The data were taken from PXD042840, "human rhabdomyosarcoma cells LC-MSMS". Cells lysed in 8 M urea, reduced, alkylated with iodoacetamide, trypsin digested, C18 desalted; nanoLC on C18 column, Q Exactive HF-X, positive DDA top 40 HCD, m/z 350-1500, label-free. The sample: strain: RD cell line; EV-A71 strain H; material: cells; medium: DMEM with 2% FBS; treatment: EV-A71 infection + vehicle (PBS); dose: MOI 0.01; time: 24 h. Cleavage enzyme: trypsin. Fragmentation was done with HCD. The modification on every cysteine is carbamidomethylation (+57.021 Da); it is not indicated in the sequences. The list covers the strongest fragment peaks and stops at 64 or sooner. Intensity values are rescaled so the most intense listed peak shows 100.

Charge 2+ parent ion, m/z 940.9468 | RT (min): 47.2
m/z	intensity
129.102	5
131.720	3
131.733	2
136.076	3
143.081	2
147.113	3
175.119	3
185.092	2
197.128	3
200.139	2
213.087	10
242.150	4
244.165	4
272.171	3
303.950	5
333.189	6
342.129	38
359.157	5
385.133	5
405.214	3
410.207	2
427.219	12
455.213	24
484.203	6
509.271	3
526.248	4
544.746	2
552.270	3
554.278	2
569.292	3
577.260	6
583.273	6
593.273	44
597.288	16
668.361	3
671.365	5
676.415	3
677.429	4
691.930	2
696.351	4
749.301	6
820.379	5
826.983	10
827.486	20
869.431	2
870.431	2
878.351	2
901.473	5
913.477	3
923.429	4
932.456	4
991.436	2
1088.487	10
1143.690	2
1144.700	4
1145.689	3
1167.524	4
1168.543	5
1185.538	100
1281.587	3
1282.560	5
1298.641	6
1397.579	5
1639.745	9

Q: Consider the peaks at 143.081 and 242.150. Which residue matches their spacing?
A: Gap 99.069: valine (V), residue mass 99.068.

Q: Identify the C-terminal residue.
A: Arginine, symbol R.

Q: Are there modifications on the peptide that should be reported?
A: No, there is none to report.

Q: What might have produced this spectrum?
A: AAVPDEIPPLEGDEDASR
How sure: 99%

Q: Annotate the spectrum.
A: 175.119 [y1]; 333.189 [y3]; 577.260 [y5]; 749.301 [y7]; 878.351 [y8]; 991.436 [y9]; 1088.487 [y10]; 544.746 [y10^2]; 1185.538 [y11]; 593.273 [y11^2]; 1298.641 [y12]; 1639.745 [y15]; 820.379 [y15^2]; 143.081 [b2]; 242.150 [b3]; 583.273 [b6]; 696.351 [b7]; 1167.524 [y11-H2O]; 1281.587 [y12-NH3]; 668.361 [a7]; 185.092 [internal PD-CO]; 197.128 [internal VP]; 213.087 [internal PD]; 342.129 [internal PDE]; 455.213 [internal PDEI]; 552.270 [internal PDEIP]

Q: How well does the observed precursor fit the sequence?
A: The error is -0.5 ppm, given a calculated m/z of 940.9473.

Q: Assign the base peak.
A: The peak at m/z 1185.538 is y11: the last 11 residues (PPLEGDEDASR), charge 1+.

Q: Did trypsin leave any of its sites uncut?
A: None were missed.